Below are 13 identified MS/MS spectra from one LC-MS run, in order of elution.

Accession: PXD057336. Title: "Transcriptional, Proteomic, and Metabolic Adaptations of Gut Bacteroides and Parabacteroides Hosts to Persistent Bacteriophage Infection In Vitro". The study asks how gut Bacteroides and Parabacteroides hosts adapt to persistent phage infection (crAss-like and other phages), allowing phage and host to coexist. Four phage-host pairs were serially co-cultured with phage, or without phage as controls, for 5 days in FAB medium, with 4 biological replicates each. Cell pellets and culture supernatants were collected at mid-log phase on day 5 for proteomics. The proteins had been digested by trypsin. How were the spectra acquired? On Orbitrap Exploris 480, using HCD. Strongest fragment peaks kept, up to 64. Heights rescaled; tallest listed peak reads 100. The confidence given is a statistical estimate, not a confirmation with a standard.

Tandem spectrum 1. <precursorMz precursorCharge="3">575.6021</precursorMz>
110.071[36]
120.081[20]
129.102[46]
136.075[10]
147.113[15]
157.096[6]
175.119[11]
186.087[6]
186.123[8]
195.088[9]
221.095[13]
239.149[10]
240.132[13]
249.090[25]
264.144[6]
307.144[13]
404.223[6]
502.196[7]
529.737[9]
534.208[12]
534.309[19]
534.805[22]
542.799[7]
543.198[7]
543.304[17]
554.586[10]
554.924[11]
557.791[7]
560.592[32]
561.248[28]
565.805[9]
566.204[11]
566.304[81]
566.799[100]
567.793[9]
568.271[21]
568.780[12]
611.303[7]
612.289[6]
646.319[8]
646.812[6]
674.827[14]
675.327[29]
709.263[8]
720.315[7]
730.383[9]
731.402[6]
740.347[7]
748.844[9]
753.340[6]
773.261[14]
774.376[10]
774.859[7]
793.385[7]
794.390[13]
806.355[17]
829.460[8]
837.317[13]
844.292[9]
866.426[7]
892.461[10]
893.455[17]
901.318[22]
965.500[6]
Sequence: IDM(+15.99)SEYQEKHSVSR
Estimated probability: 90%
Labelled peaks: H immonium (110.071), Y immonium (136.075), y1 (175.119), y11++ (675.327), y12++ (748.844), y13++ (806.355)

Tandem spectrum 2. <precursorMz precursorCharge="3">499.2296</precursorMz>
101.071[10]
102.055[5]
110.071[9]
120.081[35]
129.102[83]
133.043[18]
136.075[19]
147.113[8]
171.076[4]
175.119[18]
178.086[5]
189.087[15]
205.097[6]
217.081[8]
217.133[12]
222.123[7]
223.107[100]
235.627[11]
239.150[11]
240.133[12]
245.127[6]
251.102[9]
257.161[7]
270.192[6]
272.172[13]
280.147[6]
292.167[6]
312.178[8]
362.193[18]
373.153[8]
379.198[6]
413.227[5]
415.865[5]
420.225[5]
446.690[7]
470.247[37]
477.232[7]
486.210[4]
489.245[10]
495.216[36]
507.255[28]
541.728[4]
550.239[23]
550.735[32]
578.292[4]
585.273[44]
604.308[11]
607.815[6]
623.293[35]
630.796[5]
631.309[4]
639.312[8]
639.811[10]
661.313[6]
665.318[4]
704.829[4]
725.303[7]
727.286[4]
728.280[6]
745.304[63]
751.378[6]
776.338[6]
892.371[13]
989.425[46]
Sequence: SYKQPFC(+57.02)DGTHR
Estimated probability: 99%
Labelled peaks: Q immonium (101.071), H immonium (110.071), F immonium (120.081), C(cam) immonium (133.043), Y immonium (136.075), y1 (175.119), a2 (223.107), y4++ (235.627), b4-H2O++ (245.127), b2 (251.102), internal-KQ (257.161), internal-YK (292.167), y2 (312.178), y6++ (373.153), b3 (379.198), y3 (413.227), y10+++ (415.865), internal-YKQ (420.225), y7++ (446.690), y4 (470.247), y8-H2O++ (486.210), b4-H2O (489.245), y8++ (495.216), b4 (507.255), y9-H2O++ (550.239), y9-NH3++ (550.735), y5 (585.273), b5 (604.308), y10++ (623.293), y11++ (704.829), y6-H2O (727.286), y6-NH3 (728.280), y6 (745.304), b6 (751.378), y7 (892.371), y8 (989.425)

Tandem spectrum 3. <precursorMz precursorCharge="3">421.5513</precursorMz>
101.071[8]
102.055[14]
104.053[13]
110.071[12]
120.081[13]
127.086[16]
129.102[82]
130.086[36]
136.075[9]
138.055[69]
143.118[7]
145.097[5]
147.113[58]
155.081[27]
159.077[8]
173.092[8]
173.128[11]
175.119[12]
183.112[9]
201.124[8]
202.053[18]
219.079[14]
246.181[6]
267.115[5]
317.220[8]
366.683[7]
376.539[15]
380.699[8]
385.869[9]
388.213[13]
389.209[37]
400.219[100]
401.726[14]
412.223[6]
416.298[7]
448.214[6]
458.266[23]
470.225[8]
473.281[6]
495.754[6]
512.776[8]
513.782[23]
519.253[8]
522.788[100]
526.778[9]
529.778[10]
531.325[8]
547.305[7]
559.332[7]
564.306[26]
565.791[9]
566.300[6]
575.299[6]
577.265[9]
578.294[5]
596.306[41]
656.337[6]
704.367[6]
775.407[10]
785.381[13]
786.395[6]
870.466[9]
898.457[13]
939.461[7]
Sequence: AM(+15.99)ELAREEGIK
Estimated probability: 99%
Labelled peaks: E immonium (102.055), M immonium (104.053), y1-H2O (129.102), y1-NH3 (130.086), y1 (147.113), b2-CH4SO (155.081), b2 (219.079), y3 (317.220), parent-CH4SO+++ (400.219), y7++ (401.726), y8++ (458.266), y9-H2O++ (513.782), y9++ (522.788), y10-CH4SO++ (564.306), y5 (575.299), y10++ (596.306)

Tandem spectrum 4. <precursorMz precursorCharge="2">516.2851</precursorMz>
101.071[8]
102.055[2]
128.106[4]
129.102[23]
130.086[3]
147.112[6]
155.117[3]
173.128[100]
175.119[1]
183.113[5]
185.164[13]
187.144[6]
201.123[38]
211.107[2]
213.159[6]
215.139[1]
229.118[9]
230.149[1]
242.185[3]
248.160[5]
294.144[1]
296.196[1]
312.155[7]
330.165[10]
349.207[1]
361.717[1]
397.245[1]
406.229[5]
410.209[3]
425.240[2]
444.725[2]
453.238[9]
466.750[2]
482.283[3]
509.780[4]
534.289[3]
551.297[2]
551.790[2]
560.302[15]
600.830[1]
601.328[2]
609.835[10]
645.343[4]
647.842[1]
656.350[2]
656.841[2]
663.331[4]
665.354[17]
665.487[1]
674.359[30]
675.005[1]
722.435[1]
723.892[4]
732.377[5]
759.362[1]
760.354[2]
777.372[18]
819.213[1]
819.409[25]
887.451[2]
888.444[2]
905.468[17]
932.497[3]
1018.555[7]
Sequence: VLSSYGHIR
Estimated probability: 90%
Labelled peaks: y1 (175.119), a2 (185.164), b2 (213.159), y7++ (410.209), y8++ (466.750), y4 (482.283), y5 (645.343), y6 (732.377), y7 (819.409), y8 (932.497)
Probable second peptide in the scan: TVEVTLKNEQGTTK, charge 3, m/z 516.61; its peaks: y1 (147.112), b2 (201.123), y2 (248.160), b3 (330.165), y3 (349.207), y4 (406.229), y5 (534.289), y6 (663.331), y7 (777.372), y8 (905.468), y9 (1018.555)

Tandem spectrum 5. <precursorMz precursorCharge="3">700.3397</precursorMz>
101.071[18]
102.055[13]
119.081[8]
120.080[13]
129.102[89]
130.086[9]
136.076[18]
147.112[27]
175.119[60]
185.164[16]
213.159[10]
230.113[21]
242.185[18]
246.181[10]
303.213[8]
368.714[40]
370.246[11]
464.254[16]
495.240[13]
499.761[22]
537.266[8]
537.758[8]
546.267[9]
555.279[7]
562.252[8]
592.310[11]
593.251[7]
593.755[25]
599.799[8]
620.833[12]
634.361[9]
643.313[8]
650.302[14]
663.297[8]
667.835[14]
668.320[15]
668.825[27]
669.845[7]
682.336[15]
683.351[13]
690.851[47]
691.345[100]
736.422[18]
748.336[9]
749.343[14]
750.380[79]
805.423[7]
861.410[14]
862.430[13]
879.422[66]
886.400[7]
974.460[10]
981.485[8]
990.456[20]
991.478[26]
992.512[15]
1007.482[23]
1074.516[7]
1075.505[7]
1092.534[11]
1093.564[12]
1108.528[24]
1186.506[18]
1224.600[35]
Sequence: IKQTYGNGETQEGTQSMVK
Estimated probability: 99%
Labelled peaks: Q immonium (101.071), E immonium (102.055), y1-H2O (129.102), y1-NH3 (130.086), Y immonium (136.076), y1 (147.112), b2 (242.185), y2 (246.181), b3 (370.246), y4 (464.254), y9-H2O++ (495.240), b10-H2O++ (537.758), y5 (592.310), b5 (634.361), y7 (750.380), b7 (805.423), y8-H2O (861.410), b8 (862.430), y8 (879.422), b9-NH3 (974.460), y9-NH3 (990.456), b9 (991.478), y9 (1007.482), b10-H2O (1074.516), b10-NH3 (1075.505), b10 (1092.534), y10 (1108.528)

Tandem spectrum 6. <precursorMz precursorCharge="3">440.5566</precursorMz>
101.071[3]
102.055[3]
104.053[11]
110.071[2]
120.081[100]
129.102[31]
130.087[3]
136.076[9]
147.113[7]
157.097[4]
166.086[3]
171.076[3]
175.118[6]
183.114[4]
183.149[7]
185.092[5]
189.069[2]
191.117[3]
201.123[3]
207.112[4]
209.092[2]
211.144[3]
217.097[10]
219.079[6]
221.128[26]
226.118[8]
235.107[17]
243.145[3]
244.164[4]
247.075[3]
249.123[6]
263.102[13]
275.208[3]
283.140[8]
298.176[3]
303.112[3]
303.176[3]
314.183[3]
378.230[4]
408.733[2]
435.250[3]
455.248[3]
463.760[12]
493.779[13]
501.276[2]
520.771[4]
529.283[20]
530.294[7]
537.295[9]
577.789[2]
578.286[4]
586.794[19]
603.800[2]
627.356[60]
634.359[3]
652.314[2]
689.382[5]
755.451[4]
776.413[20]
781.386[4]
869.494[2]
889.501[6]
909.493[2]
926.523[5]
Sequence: FDMGNKPNLQR
Estimated probability: 99%
Labelled peaks: Q immonium (101.071), M immonium (104.053), F immonium (120.081), y1 (175.118), internal-MG (189.069), internal-DM-CO (219.079), a2 (235.107), internal-NK (243.145), internal-DM (247.075), b2 (263.102), internal-MGN (303.112), y2 (303.176), y5++ (314.183), y6++ (378.230), y7++ (435.250), y8-NH3++ (455.248), y8++ (463.760), y9-NH3++ (520.771), y9++ (529.283), y10-H2O++ (577.789), y10-NH3++ (578.286), y10++ (586.794), y5 (627.356), y6 (755.451), y7 (869.494), y8-NH3 (909.493), y8 (926.523)

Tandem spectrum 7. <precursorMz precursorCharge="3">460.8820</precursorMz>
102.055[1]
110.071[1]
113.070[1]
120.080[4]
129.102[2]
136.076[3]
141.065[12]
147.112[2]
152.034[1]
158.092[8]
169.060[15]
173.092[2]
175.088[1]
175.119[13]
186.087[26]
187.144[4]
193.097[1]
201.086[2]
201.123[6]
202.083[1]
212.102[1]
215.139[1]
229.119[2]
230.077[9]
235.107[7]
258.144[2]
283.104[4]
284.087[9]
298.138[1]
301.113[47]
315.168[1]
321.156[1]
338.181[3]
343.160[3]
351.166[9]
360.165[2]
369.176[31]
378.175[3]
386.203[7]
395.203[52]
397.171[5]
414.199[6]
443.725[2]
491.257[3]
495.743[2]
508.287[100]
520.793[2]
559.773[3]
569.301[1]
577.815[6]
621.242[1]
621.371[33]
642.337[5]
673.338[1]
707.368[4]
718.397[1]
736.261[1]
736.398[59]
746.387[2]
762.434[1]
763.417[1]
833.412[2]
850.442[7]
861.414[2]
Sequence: DFGAGPYHTPYR
Estimated probability: 90%
Labelled peaks: H immonium (110.071), F immonium (120.080), Y immonium (136.076), y1-NH3 (158.092), y1 (175.119), a2 (235.107), y2-NH3 (321.156), y2 (338.181), y8++ (495.743), y10++ (559.773), y5 (673.338)
Probable second peptide in the scan: ANDILGYR, charge 2, m/z 461.24; its peaks: b2 (186.087), b3 (301.113), y3 (395.203), b4 (414.199), y4 (508.287), y5 (621.371), y6 (736.398), y7 (850.442)

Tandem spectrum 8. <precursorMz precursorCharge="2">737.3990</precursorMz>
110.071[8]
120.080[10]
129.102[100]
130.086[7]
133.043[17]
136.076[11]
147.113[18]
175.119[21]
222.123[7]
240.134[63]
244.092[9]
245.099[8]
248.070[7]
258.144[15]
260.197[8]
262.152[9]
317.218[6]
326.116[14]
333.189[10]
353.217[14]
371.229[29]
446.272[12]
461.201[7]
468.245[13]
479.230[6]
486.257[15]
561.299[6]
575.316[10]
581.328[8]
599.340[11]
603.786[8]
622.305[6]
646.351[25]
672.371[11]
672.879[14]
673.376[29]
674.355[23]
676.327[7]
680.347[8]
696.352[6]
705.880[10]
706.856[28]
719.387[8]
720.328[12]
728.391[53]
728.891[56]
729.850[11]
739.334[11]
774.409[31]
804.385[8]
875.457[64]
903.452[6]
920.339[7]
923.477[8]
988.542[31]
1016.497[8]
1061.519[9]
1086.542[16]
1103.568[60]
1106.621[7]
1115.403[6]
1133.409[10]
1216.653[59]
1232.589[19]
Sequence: EKLDLTQAELASR
Estimated probability: 99%
Labelled peaks: y1 (175.119), b2-H2O (240.134), b2 (258.144), y2 (262.152), y3 (333.189), b3-H2O (353.217), b3 (371.229), y4 (446.272), b4-H2O (468.245), b4 (486.257), y5 (575.316), b5-H2O (581.328), b5 (599.340), y6 (646.351), y12++ (672.879), parent-H2O++ (728.391), parent-NH3++ (728.891), y7 (774.409), y8 (875.457), y9 (988.542), y10-NH3 (1086.542), y10 (1103.568), y11 (1216.653)

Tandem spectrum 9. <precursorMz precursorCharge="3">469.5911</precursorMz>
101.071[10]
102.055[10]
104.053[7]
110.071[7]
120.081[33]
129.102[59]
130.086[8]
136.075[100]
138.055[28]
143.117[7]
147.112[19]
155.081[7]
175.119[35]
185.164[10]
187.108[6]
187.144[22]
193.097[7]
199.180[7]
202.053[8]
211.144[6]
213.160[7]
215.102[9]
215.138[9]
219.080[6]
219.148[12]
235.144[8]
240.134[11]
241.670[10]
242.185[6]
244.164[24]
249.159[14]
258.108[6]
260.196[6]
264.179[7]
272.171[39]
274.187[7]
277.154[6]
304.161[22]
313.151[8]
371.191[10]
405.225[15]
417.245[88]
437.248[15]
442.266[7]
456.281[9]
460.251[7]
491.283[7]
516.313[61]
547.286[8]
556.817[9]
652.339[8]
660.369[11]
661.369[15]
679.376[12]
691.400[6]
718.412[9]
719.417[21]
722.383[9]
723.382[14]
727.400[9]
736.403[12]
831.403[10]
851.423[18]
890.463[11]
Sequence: NM(+15.99)LIVESLTDKK
Estimated probability: 90%
Labelled peaks: E immonium (102.055), M immonium (104.053), y1-H2O (129.102), y1-NH3 (130.086), y1 (147.112), y3-NH3++ (187.108), y8++ (460.251), y4 (491.283), y6 (691.400)

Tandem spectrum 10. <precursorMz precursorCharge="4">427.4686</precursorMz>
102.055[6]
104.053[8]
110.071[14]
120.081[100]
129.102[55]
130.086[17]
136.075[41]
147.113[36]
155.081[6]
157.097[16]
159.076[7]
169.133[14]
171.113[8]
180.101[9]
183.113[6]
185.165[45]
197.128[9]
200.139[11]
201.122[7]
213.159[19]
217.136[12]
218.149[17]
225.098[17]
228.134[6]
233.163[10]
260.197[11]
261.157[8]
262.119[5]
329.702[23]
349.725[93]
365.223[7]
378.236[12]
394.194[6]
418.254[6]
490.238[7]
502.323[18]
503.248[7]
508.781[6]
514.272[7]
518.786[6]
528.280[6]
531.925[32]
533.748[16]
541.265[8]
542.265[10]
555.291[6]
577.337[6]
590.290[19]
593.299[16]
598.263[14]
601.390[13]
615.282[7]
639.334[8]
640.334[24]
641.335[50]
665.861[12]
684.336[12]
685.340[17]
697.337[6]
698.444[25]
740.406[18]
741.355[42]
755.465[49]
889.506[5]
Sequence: LSHNLDRDLDYFAK
Estimated probability: 99%
Labelled peaks: H immonium (110.071), F immonium (120.081), y1-H2O (129.102), y1-NH3 (130.086), Y immonium (136.075), y1 (147.113), y3++ (183.113), y2-H2O (200.139), b2 (201.122), y2 (218.149), y4 (528.280), y13+++ (531.925), b10++ (590.290), y11++ (685.340)
Probable second peptide in the scan: VGPVIELK, charge 2, m/z 427.77; its peaks: b2 (157.097), y2 (260.197), y4 (502.323), y5 (601.390), y6 (698.444), y7 (755.465)

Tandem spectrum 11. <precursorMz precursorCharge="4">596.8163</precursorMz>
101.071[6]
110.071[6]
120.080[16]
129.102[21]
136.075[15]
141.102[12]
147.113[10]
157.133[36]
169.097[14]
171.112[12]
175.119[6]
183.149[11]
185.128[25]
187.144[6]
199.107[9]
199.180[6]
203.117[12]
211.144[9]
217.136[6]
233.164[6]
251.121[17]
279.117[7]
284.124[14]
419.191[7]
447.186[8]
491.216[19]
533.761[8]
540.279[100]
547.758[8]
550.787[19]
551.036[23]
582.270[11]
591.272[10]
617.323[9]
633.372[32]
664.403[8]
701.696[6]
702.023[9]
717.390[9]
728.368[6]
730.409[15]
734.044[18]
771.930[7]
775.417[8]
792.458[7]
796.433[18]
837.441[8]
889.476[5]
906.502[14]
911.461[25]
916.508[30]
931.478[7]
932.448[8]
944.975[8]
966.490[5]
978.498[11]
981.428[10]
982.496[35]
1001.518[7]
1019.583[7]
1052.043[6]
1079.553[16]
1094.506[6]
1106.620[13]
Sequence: IAPTLSEHSDNISLNQELFKK
Estimated probability: 99%
Labelled peaks: Q immonium (101.071), H immonium (110.071), F immonium (120.080), y1-H2O (129.102), y1 (147.113), a2 (157.133), b2 (185.128), y19++++ (550.787), y19++++ iso1 (551.036), y5 (664.403), y18+++ (701.696), y19+++ (734.044), y6 (792.458), y7-NH3 (889.476), y7 (906.502), y16++ (944.975), y17++ (1001.518), y8 (1019.583), y18++ (1052.043), y9 (1106.620)

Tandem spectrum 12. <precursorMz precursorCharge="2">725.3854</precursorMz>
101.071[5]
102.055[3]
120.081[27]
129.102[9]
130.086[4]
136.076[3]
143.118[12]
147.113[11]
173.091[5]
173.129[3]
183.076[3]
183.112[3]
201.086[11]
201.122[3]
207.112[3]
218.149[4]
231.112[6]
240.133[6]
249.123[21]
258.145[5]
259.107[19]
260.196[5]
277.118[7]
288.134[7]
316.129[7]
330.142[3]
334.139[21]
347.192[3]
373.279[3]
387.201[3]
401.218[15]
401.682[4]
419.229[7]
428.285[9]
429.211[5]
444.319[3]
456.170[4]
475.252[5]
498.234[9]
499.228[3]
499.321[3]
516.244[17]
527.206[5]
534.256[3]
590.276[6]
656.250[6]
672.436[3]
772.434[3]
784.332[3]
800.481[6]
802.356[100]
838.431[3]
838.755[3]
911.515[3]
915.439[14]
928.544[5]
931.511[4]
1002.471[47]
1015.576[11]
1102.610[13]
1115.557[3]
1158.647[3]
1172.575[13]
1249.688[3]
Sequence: EAFSSQQDLALLK
Estimated probability: 99%
Labelled peaks: Q immonium (101.071), a1 (102.055), F immonium (120.081), y1-H2O (129.102), y1-NH3 (130.086), y1 (147.113), a2 (173.091), b2-H2O (183.076), b2 (201.086), y2 (260.196), b3-H2O (330.142), y3 (373.279), y4 (444.319), y6 (672.436), y7 (800.481), y8-NH3 (911.515), y8 (928.544), y9 (1015.576), y10 (1102.610), b11-H2O (1172.575), y11 (1249.688)
Probable second peptide in the scan: EFGISIPDDQAEK, charge 2, m/z 724.85; its peaks: b2 (277.118), b3 (334.139), y3 (347.192), y4 (475.252), b5 (534.256), y5 (590.276), y7 (802.356), y8 (915.439), y9 (1002.471), y10 (1115.557)

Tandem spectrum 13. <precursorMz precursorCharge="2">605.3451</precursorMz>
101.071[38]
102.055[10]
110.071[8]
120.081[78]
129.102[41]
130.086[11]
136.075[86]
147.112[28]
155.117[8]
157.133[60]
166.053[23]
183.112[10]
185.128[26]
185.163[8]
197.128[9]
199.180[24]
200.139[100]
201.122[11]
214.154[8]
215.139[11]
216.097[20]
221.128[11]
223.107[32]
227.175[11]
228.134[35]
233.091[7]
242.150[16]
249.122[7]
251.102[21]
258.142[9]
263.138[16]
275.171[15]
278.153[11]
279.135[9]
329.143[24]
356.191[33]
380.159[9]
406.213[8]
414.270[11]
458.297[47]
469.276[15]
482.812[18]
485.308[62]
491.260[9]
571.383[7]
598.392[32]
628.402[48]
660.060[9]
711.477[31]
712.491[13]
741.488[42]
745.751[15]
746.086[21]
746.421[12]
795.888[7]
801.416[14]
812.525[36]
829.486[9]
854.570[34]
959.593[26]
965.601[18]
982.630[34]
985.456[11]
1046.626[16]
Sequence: YSFTLLPLGAK
Estimated probability: 99%
Labelled peaks: F immonium (120.081), y1-H2O (129.102), y1-NH3 (130.086), Y immonium (136.075), y1 (147.112), y2-H2O (200.139), y2-NH3 (201.122), a2 (223.107), b2-H2O (233.091), internal-LGA (242.150), b2 (251.102), y3-NH3 (258.142), y3 (275.171), b3-H2O (380.159), y5 (485.308), y6 (598.392), y7 (711.477), y8 (812.525), y9 (959.593), y10 (1046.626)
Probable second peptide in the scan: NIQLIGLPTLK, charge 2, m/z 605.38; its peaks: b2 (228.134), b3 (356.191), y4 (458.297), b4 (469.276), y5 (571.383), y6 (628.402), y7 (741.488), y8 (854.570), y9 (982.630)